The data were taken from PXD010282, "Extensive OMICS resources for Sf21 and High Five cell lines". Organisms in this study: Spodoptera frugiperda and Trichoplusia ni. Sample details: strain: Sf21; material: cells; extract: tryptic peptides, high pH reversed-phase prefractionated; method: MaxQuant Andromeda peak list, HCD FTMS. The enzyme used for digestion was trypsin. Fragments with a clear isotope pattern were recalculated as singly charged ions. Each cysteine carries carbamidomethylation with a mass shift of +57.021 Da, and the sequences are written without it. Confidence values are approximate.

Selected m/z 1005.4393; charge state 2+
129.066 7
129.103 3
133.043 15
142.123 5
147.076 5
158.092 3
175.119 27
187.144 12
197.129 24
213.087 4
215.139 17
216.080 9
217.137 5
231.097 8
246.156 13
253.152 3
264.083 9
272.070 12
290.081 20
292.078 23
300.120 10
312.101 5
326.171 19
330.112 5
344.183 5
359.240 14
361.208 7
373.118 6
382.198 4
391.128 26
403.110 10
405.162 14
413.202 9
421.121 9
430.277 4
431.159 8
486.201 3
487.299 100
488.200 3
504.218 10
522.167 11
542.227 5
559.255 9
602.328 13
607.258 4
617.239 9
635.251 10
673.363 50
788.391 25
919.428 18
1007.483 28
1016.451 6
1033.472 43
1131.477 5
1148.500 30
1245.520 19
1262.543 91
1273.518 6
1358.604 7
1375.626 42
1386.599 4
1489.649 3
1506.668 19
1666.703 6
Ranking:
- ITECMINDNMDADGALAR [0.99]
Modifications: only the fixed ones
Chemical formula: C79H132N24O31S3
Intensity explained: 85%
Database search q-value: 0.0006
Taxon: Spodoptera frugiperda
Precursor neutral mass: 2008.864 Da
Residues whose order the peaks leave open: I1-T2
Annotation: int. GA (129.066); imm(C(cam)) (133.043); y1-NH3 (158.092); y1 (175.119); a2 (187.144); b2-H2O (197.129); int. TE-H2O (213.087); b2 (215.139); int. TE (231.097); y2 (246.156); int. CM-CO (264.083); int. EC-H2O (272.070); int. EC (290.081); int. CM (292.078); b3-H2O (326.171); b3 (344.183); y3 (359.240); int. TEC-H2O (373.118); int. TEC (391.128); int. ECM-H2O (403.110); int. CMI (405.162); int. ECM (421.121); y4 (430.277); b4-H2O (486.201); y5 (487.299); int. TECM (522.167); y6 (602.328); a5 (607.258); b5-H2O (617.239); b5 (635.251); y7 (673.363); y8 (788.391); y9 (919.428); y10-NH3 (1016.451); y10 (1033.472); y11-NH3 (1131.477); y11 (1148.500); y12-NH3 (1245.520); y12 (1262.543); y13-NH3 (1358.604); y13 (1375.626); y14-NH3 (1489.649); y14 (1506.668); y15 (1666.703)